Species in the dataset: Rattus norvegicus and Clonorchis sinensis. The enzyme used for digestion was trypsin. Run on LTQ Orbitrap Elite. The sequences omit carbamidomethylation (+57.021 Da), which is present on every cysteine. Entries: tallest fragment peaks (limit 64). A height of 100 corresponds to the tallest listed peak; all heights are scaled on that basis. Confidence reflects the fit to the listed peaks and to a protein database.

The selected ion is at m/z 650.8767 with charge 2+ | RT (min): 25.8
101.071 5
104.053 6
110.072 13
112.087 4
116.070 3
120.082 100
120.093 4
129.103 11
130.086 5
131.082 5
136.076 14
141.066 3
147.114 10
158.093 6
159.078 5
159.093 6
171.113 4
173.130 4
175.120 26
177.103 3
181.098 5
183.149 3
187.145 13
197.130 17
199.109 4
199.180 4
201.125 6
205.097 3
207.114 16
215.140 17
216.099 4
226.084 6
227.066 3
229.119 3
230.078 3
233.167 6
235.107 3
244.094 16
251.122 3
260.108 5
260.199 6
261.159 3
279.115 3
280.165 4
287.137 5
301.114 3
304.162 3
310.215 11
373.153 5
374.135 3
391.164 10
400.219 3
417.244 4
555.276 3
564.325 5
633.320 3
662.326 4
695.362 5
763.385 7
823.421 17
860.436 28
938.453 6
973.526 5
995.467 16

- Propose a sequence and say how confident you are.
  1) ITILPTVEQMR [confident]

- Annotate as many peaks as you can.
  175.120 is y1, 662.326 is y5, 763.385 is y6, 860.436 is y7, 973.526 is y8, 215.140 is b2, 158.093 is y1-NH3, 197.130 is b2-H2O, 310.215 is b3-H2O, 187.145 is a2, 101.071 is immonium Q, 104.053 is immonium M, 112.087 is immonium R-NH3
Another precursor seems to contribute: ASFGDGAMFIER, 2+, precursor 650.81. Ions: 159.078 is b2, 304.162 is y2, 695.362 is y5, 823.421 is y7, 938.453 is y8, 995.467 is y9